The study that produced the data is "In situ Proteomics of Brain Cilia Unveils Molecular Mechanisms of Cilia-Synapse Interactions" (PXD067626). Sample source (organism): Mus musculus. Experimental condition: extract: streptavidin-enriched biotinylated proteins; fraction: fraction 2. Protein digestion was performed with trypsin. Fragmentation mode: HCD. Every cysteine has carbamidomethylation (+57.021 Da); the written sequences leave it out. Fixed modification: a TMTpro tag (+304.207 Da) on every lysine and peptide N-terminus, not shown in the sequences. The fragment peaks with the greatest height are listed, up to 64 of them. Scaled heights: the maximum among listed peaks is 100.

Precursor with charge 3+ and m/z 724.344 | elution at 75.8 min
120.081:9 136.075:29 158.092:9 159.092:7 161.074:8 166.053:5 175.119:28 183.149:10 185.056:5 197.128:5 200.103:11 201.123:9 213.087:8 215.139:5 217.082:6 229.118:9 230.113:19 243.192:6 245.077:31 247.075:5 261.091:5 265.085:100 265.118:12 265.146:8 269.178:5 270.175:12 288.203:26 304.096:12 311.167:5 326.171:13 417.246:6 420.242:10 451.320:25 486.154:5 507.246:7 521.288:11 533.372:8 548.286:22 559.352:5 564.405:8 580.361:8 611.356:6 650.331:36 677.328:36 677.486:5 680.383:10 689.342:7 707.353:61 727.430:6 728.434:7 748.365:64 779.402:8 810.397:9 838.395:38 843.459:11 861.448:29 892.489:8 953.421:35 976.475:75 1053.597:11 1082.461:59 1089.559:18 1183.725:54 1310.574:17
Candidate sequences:
#1 DTEGMDEIDLAEMELR | 99%
Molecular formula: C83[13C]7H148N20[15N]2O35S2
Calculated mass: 2170.0094 Da
Matched intensity: 59%
Bonds covered: 15 of 15
From protein: Plasma membrane calcium-transporting ATPase 4 (Atp2b4, Q6Q477)
Species: Mus musculus
Observed mass: 2170.010 Da
Residues whose order the peaks leave open: none
Fragment annotation: 175.119 y1, 288.203 y2, 417.246 y3, 548.286 y4, 677.328 y5, 748.365 y6, 861.448 y7, 976.475 y8, 1089.559 y9, 420.242 b1, 521.288 b2, 650.331 b3, 707.353 b4, 838.395 b5, 953.421 b6, 1082.461 b7, 1310.574 b9, 158.092 y1-NH3, 689.342 b4-H2O, 810.397 a5, 201.123 int ID-CO, 217.082 int DE-CO, 229.118 int ID, 245.077 int DE, 247.075 int MD, 261.091 int EM, 304.096 int GMD